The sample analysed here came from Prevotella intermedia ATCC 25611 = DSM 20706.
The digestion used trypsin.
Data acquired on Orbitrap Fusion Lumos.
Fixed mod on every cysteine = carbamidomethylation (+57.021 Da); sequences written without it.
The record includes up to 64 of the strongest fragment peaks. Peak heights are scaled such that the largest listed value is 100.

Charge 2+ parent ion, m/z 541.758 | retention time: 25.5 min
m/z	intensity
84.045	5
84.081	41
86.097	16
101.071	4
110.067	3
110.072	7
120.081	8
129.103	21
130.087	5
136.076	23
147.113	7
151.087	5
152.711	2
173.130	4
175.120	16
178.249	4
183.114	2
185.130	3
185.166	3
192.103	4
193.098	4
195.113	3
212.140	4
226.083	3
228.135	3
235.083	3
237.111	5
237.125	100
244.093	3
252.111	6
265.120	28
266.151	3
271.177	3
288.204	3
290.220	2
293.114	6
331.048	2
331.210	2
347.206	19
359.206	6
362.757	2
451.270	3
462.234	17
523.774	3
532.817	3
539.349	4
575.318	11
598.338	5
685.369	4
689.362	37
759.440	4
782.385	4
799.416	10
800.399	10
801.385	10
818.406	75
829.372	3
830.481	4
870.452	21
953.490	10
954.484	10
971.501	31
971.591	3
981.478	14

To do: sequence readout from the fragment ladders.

Since the precursor at m/z 541.758 has charge 2+, its neutral mass is 1081.501 Da.

y ions in order from the C-terminus, measured from water plus a proton (19.018):
y1 175.120: +156.102 = R
y3 347.206: +172.086 = maybe A + T; order not shown
y4 462.234: +115.028 = D
y5 575.318: +113.084 = L/I
y6 689.362: +114.044 = N
y7 818.406: +129.044 = E
y8 981.478: +163.072 = Y
Difference between MH+ and the last y ion: 101.03 = T

That gives TYENLD<172.086>R; these steps do not settle the rest. Mass does not tell L from I, so L stands for either.

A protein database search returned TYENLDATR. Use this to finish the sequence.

AT weighs 172.085, for the gap of 172.086.
The whole peptide comes to 1081.504 Da, against 1081.501 measured.

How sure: high
Fragment assignments: Imm-E-H2O 84.045; Imm-L/I 86.097; Imm-Y 136.076; y1 175.120; EN-H2O internal 226.083; NL internal 228.135; a2 237.125; EN internal 244.093; b2 265.120; YE internal 293.114; y3 347.206; y4 462.234; y5 575.318; y6 689.362; y7-H2O 800.399; y7-NH3 801.385; y7 818.406; y8 981.478